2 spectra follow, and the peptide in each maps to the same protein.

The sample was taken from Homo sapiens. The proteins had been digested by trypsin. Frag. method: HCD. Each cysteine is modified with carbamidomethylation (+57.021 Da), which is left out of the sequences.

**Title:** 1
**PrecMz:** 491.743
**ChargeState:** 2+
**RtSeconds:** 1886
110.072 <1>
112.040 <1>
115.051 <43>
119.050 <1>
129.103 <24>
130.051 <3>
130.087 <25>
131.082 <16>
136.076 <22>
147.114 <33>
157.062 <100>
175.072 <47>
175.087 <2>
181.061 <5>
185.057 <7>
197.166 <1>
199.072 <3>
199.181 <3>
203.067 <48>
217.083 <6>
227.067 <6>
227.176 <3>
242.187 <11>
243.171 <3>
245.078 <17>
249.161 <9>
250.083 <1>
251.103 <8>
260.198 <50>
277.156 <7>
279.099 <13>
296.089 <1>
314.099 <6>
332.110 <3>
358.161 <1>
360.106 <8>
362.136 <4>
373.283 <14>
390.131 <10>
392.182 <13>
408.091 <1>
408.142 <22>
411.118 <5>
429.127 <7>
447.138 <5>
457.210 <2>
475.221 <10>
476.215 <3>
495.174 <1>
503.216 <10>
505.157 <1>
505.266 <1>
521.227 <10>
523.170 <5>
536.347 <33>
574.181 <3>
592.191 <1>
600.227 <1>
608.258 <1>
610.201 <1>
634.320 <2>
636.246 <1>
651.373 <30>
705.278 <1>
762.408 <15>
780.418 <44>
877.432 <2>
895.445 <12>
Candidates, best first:
1. SDQ[Deamidated]DYILK | high, 99%
Ion assignments:
147.114	y1
260.198	y2
373.283	y3
536.347	y4
651.373	y5
780.418	y6
895.445	y7
203.067	b2
332.110	b3
447.138	b4
610.201	b5
129.103	y1-H2O
130.087	y1-NH3
242.187	y2-H2O
243.171	y2-NH3
762.408	y6-H2O
877.432	y7-H2O
185.057	b2-H2O
314.099	b3-H2O
429.127	b4-H2O
592.191	b5-H2O
705.278	b6-H2O
175.072	a2
199.181	IL-CO internal
217.083	DQ[Deamidated]-CO internal
227.176	IL internal
245.078	DQ[Deamidated] internal
249.161	YI-CO internal
251.103	DY-CO internal
277.156	YI internal
279.099	DY internal
360.106	DQ[Deamidated]D internal
392.182	DYI internal
408.142	Q[Deamidated]DY internal
505.266	DYIL internal
521.227	Q[Deamidated]DYI internal
523.170	DQ[Deamidated]DY internal
136.076	imm Y

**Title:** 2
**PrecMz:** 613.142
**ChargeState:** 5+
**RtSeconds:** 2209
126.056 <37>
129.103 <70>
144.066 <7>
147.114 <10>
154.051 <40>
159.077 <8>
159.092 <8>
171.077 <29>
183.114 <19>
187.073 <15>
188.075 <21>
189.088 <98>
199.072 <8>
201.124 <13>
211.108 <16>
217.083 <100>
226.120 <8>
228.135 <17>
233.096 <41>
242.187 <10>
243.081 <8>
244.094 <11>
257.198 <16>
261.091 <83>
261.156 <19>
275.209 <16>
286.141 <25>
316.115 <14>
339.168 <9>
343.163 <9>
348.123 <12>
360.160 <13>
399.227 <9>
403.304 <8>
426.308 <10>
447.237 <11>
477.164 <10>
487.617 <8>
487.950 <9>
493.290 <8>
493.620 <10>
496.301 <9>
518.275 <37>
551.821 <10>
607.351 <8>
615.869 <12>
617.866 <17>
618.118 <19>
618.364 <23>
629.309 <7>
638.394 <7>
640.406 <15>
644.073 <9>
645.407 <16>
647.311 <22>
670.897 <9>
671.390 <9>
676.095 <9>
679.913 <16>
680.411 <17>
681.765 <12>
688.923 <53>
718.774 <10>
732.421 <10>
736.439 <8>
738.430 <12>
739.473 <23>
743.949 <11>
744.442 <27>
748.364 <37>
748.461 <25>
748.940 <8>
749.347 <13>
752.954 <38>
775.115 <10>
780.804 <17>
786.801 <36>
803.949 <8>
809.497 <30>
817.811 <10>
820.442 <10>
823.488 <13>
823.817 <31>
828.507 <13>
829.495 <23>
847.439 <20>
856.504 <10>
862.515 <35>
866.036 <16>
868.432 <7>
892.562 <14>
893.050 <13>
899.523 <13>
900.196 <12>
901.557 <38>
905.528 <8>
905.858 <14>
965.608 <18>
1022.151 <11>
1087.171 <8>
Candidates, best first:
1. SEMEVQDAELKALLQSSASRKTQKKKK | high, 99%
Ion assignments:
147.114	y1
275.209	y2
403.304	y3
645.407	y11 2+
688.923	y12 2+
752.954	y13 2+
809.497	y14 2+
866.036	y15 2+
901.557	y16 2+
965.608	y17 2+
644.073	y17 3+
1022.151	y18 2+
681.765	y18 3+
748.461	y20 3+
786.801	y21 3+
829.495	y22 3+
862.515	y23 3+
905.528	y24 3+
217.083	b2
348.123	b3
477.164	b4
129.103	y1-H2O
257.198	y2-H2O
679.913	y12-H2O 2+
680.411	y12-NH3 2+
743.949	y13-H2O 2+
744.442	y13-NH3 2+
893.050	y16-NH3 2+
199.072	b2-H2O
189.088	a2
316.115	DAE internal
343.163	VQD internal
360.160	MEV internal
426.308	LKAL internal
905.858	y24 3+ 13C

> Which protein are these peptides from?
Proliferation-associated protein 2G4 (PA2G4, Q9UQ80).

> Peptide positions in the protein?
SDQDYILK (94-101), SEMEVQDAELKALLQSSASRKTQKKKK (345-371).

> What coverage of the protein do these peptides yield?
35 of the 394 residues, or 9%.